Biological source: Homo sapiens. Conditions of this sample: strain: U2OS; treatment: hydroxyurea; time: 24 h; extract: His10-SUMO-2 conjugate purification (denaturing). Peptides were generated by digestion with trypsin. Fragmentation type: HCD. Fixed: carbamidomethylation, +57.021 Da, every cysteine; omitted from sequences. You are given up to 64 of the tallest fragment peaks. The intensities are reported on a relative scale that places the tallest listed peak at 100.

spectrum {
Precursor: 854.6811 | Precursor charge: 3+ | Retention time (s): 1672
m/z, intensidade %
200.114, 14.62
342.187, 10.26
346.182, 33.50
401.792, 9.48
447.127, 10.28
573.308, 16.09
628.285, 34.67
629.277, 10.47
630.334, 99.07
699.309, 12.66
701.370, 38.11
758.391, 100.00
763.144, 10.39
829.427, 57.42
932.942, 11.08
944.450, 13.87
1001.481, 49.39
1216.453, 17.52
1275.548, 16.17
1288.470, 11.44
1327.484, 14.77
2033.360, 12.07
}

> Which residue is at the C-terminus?
R = arginine.

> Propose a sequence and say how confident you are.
{"(+43.01)-RAAGGGDAGDDDDAGGCGDAGAGGAVNGR": 0.99}

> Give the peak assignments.
200.11 = b1, 342.19 = b3, 346.18 = y3, 573.31 = y6, 628.29 = b7, 629.28 = y15-H2O^2, 630.33 = y7, 699.31 = b8, 701.37 = y8, 758.39 = y9, 829.43 = y10, 944.45 = y11, 1001.48 = y12, 1216.45 = b13, 1275.55 = y15, 1327.48 = b15-NH3

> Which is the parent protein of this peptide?
B-cell lymphoma/leukemia 11B (BCL11B, Q9C0K0), residues 626 to 654.

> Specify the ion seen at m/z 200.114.
m/z 200.114 is b1: the first residue (R), charge 1+.

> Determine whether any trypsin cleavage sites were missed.
1 missed, following R1.

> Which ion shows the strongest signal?
m/z 758.391 is due to y9, that is, the last 9 residues (GAGGAVNGR), charge 1+.